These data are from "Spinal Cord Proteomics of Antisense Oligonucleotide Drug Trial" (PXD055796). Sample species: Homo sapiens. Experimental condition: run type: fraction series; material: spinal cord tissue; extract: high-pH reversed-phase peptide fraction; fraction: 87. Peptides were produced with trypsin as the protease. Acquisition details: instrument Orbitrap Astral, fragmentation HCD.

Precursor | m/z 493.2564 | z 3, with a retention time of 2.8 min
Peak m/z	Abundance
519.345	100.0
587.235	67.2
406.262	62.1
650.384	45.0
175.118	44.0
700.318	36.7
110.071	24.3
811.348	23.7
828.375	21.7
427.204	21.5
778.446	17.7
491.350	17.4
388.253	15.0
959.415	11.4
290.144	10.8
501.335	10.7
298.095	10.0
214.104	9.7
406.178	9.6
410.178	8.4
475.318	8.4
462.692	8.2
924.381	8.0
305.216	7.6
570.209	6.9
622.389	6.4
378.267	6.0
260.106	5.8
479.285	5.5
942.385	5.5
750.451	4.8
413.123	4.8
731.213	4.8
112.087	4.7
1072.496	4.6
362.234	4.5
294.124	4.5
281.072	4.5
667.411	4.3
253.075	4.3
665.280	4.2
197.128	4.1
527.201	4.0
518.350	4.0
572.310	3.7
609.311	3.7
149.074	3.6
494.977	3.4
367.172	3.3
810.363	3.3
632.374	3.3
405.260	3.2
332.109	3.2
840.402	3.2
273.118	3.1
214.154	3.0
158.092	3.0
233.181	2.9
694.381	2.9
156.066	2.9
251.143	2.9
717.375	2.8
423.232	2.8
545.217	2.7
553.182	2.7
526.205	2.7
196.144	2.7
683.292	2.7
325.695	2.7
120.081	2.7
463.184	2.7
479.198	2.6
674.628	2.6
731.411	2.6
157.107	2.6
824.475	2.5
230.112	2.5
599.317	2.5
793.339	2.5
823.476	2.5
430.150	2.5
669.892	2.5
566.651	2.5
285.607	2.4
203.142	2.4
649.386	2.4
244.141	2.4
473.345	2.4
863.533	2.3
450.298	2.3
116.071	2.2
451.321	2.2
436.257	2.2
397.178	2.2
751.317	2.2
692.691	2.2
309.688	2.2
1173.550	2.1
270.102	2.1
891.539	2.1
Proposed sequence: (+304.21)-TIMQLC(+57.02)HDR
Chance of being right: 0.99
Modified residues: a TMTpro tag on the N-terminus and carbamidomethylation on C6; Share of listed intensity explained: 75%; Backbone bonds with an ion: 8 of 8; From protein: DNA-directed RNA polymerases I, II, and III subunit RPABC1 (POLR2E, P19388); Position in protein: 16-24; Neutral mass: 1476.747 Da; Stretches of unproven order: none
Peak labels: 110.07 = imm. H, 112.09 = imm. R-NH3, 157.11 = y1-H2O, 158.09 = y1-NH3, 175.12 = y1, 214.10 = y3^2+, 260.11 = MQ internal, 270.10 = C(+57.02)H-CO internal, 273.12 = y2-NH3, 285.61 = y4-NH3^2+, 290.14 = y2, 294.12 = y4^2+, 298.10 = C(+57.02)H internal, 305.22 = cleaved tag, 378.27 = a1, 406.18 = y6-NH3^2+, 406.26 = b1, 410.18 = y3-NH3, 413.12 = C(+57.02)HD internal, 427.20 = y3, 491.35 = a2, 501.34 = b2-H2O, 519.35 = b2, 526.21 = LC(+57.02)HD internal, 570.21 = y4-NH3, 587.24 = y4, 622.39 = a3, 632.37 = b3-H2O, 650.38 = b3, 683.29 = y5-NH3, 700.32 = y5, 750.45 = a4, 778.45 = b4, 810.36 = y6-H2O, 811.35 = y6-NH3, 828.38 = y6, 942.39 = y7-NH3, 959.42 = y7, 1072.50 = y8